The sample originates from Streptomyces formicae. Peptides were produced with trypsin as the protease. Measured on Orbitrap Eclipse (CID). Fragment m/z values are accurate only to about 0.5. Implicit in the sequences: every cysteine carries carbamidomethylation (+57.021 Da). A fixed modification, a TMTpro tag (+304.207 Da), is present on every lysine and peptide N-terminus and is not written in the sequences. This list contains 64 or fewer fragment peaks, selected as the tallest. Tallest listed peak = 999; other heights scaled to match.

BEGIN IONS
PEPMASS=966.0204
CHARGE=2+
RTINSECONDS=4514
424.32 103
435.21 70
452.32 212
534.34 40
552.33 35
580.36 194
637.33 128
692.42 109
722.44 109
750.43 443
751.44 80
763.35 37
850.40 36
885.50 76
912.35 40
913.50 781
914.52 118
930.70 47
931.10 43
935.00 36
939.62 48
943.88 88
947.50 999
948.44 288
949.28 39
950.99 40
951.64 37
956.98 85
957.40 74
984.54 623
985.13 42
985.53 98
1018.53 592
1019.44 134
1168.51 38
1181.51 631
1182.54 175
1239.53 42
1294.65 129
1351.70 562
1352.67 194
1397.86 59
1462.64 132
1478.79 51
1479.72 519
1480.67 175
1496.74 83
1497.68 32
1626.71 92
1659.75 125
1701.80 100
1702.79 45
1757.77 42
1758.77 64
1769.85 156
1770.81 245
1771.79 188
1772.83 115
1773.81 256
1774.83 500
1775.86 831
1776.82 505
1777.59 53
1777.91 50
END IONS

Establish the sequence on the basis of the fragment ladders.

Precursor m/z 966.0204, charge 2+, neutral mass 1930.026 Da.

The y series is read from the C-terminus and starts from water plus a proton (19.018):
y? 435.21: +416.19 = an unresolved gap
y? 534.34: +99.13 = V
y? 692.42: +158.08 = possibly A + S, or G + T (order not shown)
y? 763.35: +70.93 = A
y? 850.40: +87.05 = S
y? 947.50: +97.10 = P
y? 1018.53: +71.03 = A
y? 1181.51: +162.98 = Y
y? 1294.65: +113.14 = L/I
y? 1351.70: +57.05 = G
y? 1479.72: +128.02 = Q
Subtract the last y ion from the whole peptide (MH+): 451.31 = F with the terminal +304.21

b series, N-terminal end first, starting from the mass of a proton (1.007):
b1 452.32: +451.31 = F with the terminal +304.21
b2 580.36: +128.04 = Q
b3 637.33: +56.97 = G
b4 750.43: +113.10 = L/I
b5 913.50: +163.07 = Y
b6 984.54: +71.04 = A
b8 1168.51: +183.97 = possibly A + L/I, or P + S (order not shown)
b9 1239.53: +71.02 = A
b11 1397.86: +158.33 = possibly A + S, or G + T (order not shown)
b12 1496.74: +98.88 = V
b13 1659.75: +163.01 = Y
Spacing between the final b ion and MH+ minus water: 253.27 = possibly P + R (order not shown)

These steps get as far as FQGLYAPSA[158.33 Da]VY[253.27 Da], leaving the gaps open. L stands for leucine or isoleucine, which have the same mass.

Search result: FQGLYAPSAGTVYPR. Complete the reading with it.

GT weighs 158.069, for the gap of 158.33.
PR weighs 253.154, for the gap of 253.27.
Total: 1930.027 Da calculated, 1930.026 Da from the precursor.

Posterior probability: 0.99
Marked peaks: 435.21 [y_3], 534.34 [y_4], 692.42 [y_6], 763.35 [y_7], 850.40 [y_8], 947.50 [y_9], 1018.53 [y_10], 1181.51 [y_11], 1294.65 [y_12], 1351.70 [y_13], 1479.72 [y_14], 452.32 [b_1], 580.36 [b_2], 637.33 [b_3], 750.43 [b_4], 913.50 [b_5], 984.54 [b_6], 1168.51 [b_8], 1239.53 [b_9], 1397.86 [b_11], 1496.74 [b_12], 1659.75 [b_13], 1462.64 [y_14-17], 1478.79 [b_12-18], 424.32 [a_1], 552.33 [a_2], 722.44 [a_4], 885.50 [a_5], 956.98 [precursor-18^2+], 751.44 [b_4 13C], 914.52 [b_5 13C], 948.44 [y_9 13C], 1019.44 [y_10 13C], 1182.54 [y_11 13C], 1352.67 [y_13 13C], 1480.67 [y_14 13C], 1497.68 [b_12 13C]